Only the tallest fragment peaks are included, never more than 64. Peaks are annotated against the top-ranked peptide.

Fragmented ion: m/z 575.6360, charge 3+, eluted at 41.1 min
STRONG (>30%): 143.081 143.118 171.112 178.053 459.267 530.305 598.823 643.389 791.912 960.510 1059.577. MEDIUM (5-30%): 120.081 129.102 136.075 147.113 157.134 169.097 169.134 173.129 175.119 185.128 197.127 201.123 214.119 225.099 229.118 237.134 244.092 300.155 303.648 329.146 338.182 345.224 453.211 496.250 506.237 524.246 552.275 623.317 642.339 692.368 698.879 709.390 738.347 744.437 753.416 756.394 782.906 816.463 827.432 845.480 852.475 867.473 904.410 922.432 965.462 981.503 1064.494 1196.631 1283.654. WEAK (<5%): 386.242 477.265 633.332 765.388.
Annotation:
175.119	y1
345.224	y3
459.267	y4
530.305	y5
643.389	y6
744.437	y7
845.480	y8
960.510	y9
1059.577	y10
1196.631	y11
598.823	y11^2+
642.339	y12^2+
698.879	y13^2+
756.394	y14^2+
791.912	y15^2+
827.432	y16^2+
143.081	b2
214.119	b3
329.146	b4
765.388	b8
633.332	y12-H2O^2+
782.906	y15-H2O^2+
1064.494	b11-H2O
143.118	internal GL-CO
157.134	internal LA-CO
171.112	internal GL
173.129	internal LS-CO
185.128	internal LA
201.123	internal LS
225.099	internal SH
229.118	internal DL
237.134	internal HV
300.155	internal ADL
338.182	internal LSH
453.211	internal DLSH
Top candidate: AAADLSHVDTTLANGLR (prob. 0.99)
PTMs: none
Chemical formula: C72H121N23O26
Calculated monoisotopic mass: 1723.8853 Da
Precursor error: +0.5 ppm
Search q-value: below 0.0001
From protein: Peptidase M16 (RAM_05845, A0A9R0NSA7)
Measured neutral mass: 1723.886 Da

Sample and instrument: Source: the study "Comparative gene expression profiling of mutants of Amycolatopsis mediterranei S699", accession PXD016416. Species: Amycolatopsis mediterranei S699. enzyme=trypsin. Spectra from Q Exactive.